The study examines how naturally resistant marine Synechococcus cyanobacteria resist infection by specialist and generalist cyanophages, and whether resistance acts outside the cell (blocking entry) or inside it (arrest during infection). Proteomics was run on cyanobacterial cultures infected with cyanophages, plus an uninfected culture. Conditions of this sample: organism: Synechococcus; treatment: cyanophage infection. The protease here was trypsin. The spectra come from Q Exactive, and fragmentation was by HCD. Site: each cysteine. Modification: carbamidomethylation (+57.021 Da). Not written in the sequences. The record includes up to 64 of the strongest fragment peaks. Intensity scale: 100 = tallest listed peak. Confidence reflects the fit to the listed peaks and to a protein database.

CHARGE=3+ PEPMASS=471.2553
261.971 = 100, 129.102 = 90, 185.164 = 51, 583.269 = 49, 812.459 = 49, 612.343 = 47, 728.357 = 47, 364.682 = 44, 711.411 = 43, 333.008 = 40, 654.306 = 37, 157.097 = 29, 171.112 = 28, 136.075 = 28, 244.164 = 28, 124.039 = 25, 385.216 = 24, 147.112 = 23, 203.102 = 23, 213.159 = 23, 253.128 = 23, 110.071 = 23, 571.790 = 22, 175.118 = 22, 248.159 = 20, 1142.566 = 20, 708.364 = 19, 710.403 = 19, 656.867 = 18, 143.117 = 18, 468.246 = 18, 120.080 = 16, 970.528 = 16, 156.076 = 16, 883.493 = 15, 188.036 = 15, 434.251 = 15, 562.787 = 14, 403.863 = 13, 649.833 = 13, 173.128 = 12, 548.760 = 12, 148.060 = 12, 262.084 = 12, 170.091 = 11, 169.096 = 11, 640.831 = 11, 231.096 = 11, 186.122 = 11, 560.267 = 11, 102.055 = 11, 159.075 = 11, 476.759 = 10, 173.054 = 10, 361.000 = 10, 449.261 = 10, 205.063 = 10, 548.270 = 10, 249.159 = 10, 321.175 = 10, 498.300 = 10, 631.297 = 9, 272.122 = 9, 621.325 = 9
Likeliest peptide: LGVGDSATVNLHTK
Reliability: 0.99
Runners-up: n/a
Mods: none
Chemical formula: C60H102N18O21
Theoretical neutral mass: 1410.7467 Da
Bond coverage: 12 of 13
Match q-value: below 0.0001
Residues the ladder does not order: G4-D5
Peaks accounted for: 147.11 -> y1; 248.16 -> y2; 385.22 -> y3; 498.30 -> y4; 612.34 -> y5; 711.41 -> y6; 812.46 -> y7; 883.49 -> y8; 970.53 -> y9; 1142.57 -> y11; 571.79 -> y11++; 621.33 -> y12++; 649.83 -> y13++; 171.11 -> b2; 129.10 -> y1-H2O; 476.76 -> y9-H2O++; 562.79 -> y11-H2O++; 640.83 -> y13-H2O++; 143.12 -> a2; 272.12 -> int. VGD; 110.07 -> imm H